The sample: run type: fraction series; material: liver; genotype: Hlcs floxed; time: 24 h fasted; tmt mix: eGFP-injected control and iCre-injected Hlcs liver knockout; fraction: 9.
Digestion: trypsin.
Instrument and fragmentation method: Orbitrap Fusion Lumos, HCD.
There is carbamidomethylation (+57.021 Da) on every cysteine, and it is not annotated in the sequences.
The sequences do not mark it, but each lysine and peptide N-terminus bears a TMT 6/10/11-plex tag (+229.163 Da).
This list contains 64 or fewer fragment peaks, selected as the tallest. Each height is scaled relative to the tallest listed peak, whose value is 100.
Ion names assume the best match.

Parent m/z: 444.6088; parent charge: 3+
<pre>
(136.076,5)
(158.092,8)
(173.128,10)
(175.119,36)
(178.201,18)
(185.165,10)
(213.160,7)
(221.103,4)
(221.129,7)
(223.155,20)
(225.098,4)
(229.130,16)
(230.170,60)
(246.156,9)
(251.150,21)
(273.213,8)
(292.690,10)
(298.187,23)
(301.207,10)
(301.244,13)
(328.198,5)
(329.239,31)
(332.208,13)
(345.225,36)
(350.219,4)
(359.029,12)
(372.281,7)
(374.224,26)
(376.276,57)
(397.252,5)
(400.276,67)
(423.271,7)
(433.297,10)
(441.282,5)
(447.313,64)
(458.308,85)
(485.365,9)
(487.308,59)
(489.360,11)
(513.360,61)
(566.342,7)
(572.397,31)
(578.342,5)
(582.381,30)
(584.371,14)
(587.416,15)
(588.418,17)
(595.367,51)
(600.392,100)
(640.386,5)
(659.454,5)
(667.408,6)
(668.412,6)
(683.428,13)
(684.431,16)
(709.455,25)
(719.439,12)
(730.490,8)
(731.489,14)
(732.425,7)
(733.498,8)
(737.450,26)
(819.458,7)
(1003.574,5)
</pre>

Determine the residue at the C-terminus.
It is arginine (R).

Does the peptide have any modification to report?
No reportable modification.

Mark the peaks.
175.119 = y1+ +R, 246.156 = y2+ +A, 345.225 = y3+ +V, 458.308 = y4+ +L, 595.367 = y5+ +H, 298.187 = y5++, 732.425 = y6+ +H, 819.458 = y7+ +S, 1003.574 = y9+ +AL, 329.239 = b1+ +V, 400.276 = b2+ +A, 513.360 = b3+ +L, 600.392 = b4+ +S, 737.450 = b5+ +H, 158.092 = y1-NH3+, 229.130 = y2-NH3+, 328.198 = y3-NH3+, 441.282 = y4-NH3+, 578.342 = y5-NH3+, 582.381 = b4-H2O+, 719.439 = b5-H2O+, 301.244 = a1+, 372.281 = a2+, 485.365 = a3+, 572.397 = a4+, 709.455 = a5+, 185.165 = LV-CO internal, 213.160 = LV internal, 223.155 = HL-CO internal, 225.098 = SH internal, 251.150 = HL internal, 350.219 = HLV internal, 230.170 = tag ion

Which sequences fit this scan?
VALSHHLVAR
Estimated confidence: confident